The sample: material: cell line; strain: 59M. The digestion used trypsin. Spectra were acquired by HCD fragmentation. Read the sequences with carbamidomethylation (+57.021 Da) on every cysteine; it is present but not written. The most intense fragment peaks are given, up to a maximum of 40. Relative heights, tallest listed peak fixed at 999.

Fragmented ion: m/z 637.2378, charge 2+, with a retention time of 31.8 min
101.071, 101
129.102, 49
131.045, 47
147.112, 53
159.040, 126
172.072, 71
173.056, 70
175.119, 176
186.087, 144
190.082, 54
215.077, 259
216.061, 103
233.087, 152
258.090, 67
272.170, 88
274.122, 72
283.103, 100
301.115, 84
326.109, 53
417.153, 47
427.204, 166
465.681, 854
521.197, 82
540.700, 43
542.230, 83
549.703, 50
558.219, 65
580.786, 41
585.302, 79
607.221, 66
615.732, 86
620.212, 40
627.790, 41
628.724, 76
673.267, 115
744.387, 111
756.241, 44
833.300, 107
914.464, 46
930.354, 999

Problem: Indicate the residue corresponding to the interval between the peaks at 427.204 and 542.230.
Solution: Difference 115.026, in line with aspartate (D) (residue mass 115.027).

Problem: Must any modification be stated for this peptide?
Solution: Yes. Modification entry: carbamylation on the N-terminus.

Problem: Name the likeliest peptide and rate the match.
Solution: [Carbamyl]-DGQPCMDHDR
Conf.: 99%
Also possible: none

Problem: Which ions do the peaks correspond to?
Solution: 101.071 is Imm-Q | 131.045 is a1+ | 159.040 is b1+ | 175.119 is y1+ | 186.087 is int. GQ | 216.061 is b2+ | 258.090 is int. PC | 326.109 is b3-H2O+ | 417.153 is y6++ | 427.204 is y3+ | 465.681 is y7++ | 521.197 is y8-NH3++ | 542.230 is y4+ | 549.703 is y9-NH3++ | 558.219 is y9++ | 628.724 is precursor-NH3++ | 673.267 is y5+ | 756.241 is int. PCMDHD | 833.300 is y6+ | 930.354 is y7+

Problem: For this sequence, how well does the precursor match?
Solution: Calculation gives m/z 637.2379, hence an error of -0.1 ppm.

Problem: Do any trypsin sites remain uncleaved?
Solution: Zero.

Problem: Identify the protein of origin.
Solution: Leucine--tRNA ligase, cytoplasmic (LARS1, Q9P2J5), residues 244 to 253.

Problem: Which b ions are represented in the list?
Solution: b1 and b2.